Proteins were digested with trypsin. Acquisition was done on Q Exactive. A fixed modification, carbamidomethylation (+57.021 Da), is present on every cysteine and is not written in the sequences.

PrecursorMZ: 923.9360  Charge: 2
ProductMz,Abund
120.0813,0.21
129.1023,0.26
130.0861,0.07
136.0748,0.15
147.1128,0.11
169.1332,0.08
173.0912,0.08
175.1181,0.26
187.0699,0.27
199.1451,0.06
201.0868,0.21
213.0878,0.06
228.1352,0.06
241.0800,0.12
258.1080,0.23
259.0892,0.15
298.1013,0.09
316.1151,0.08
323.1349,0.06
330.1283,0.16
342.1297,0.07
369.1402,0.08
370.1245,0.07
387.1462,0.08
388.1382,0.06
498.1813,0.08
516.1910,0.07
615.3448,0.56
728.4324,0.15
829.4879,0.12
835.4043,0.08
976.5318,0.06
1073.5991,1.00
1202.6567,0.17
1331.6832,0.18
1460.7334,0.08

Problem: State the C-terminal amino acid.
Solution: R (arginine).

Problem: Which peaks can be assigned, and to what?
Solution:
120.0813,imm F
173.0912,internal EA-28
175.1181,y1
187.0699,b2
201.0868,internal EA
258.1080,b3
330.1283,internal EAE
369.1402,b4-18
387.1462,b4
498.1813,b5-18
516.1910,b5
615.3448,y5
728.4324,y6
829.4879,y7
976.5318,y8
1073.5991,y9
1202.6567,y10
1331.6832,y11
1460.7334,y12

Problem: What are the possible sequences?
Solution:
* GEAEEEEPFTLPLTER - 99%